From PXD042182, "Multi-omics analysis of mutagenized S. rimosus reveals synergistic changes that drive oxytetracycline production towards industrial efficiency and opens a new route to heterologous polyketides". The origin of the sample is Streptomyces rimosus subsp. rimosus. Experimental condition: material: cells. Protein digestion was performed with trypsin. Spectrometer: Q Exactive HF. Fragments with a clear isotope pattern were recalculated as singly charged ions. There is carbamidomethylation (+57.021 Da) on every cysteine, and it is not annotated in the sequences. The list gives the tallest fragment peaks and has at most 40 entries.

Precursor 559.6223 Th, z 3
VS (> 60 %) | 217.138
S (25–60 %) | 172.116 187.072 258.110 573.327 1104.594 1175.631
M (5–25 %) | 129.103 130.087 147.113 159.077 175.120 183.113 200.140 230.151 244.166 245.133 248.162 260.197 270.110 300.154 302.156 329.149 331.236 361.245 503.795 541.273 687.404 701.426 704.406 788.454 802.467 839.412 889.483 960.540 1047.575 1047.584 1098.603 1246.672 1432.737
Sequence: MLGEAAGSGTTKPDLTK
Assignment confidence: very high
Molecular formula: C70H121N19O26S | Calculated monoisotopic mass: 1675.8451 Da | Precursor error: -0.0 ppm | Intensity explained: 72% | Bonds covered: 13 of 16 | Protein match: Hydrolase (SRIMR7_13515, A0ABY3YZ94) | Protein positions: 452-468 | Taxon: Streptomyces rimosus
Peak labels: 217.138 a2 | 1104.594 y11 | 573.327 y5 | 258.110 int. GEA | 1175.631 y12 | 187.072 int. GE | 147.113 y1 | 1246.672 y13 | 129.103 y1-H2O | 1432.737 y15 | 960.540 y9 | 245.133 b2 | 802.467 y7 | 300.154 int. LGE | 248.162 y2 | 130.087 y1-NH3 | 701.426 y6 | 361.245 y3 | 159.077 int. GT | 1047.575 y10 | 302.156 b3 | 230.151 y2-H2O | 329.149 int. GEAA